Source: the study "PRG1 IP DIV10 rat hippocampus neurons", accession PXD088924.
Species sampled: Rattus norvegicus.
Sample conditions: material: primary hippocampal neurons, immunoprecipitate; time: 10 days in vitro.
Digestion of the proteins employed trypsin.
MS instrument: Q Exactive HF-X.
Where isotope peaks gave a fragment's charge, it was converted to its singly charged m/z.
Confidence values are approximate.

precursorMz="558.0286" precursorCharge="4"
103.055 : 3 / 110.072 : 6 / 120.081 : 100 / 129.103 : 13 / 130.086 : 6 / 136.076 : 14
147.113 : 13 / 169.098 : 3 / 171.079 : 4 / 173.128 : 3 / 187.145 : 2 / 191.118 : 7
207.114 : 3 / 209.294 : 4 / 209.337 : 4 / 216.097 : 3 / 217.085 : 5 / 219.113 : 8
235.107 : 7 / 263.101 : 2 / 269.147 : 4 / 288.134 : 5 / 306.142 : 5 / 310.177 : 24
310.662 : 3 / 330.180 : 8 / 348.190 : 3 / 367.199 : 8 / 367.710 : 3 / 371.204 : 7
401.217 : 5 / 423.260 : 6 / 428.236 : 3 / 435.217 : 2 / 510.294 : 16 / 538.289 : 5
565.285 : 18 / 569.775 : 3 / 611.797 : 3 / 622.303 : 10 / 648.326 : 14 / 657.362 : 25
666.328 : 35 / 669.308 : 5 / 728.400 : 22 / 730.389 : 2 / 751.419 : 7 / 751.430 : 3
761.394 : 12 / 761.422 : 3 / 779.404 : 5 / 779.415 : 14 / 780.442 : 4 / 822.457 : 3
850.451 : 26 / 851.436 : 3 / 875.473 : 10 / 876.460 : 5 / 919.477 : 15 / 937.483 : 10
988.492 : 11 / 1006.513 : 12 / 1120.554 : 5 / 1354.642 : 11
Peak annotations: y(1) +K = 147.113 | y(4) +SNS = 435.217 | y(6) +VN = 648.326 | y(8) +AR = 875.473 | b(2) +SF = 235.107 | b(3) +L = 348.190 | b(12) = 1354.642 | y(1)-H2O = 129.103 | y(1)-NH3 = 130.086 | b(3)-H2O = 330.180 | b(12)-NH3++ = 669.308 | a(2) = 207.114 | immonium F = 120.081 | immonium Y = 136.076
Proposed peptide: SFLYC(cam)SQARGSPARVNSNSK, more likely than not, 65%; else something unlisted, less likely, 35%
Observed mass: 2228.085 Da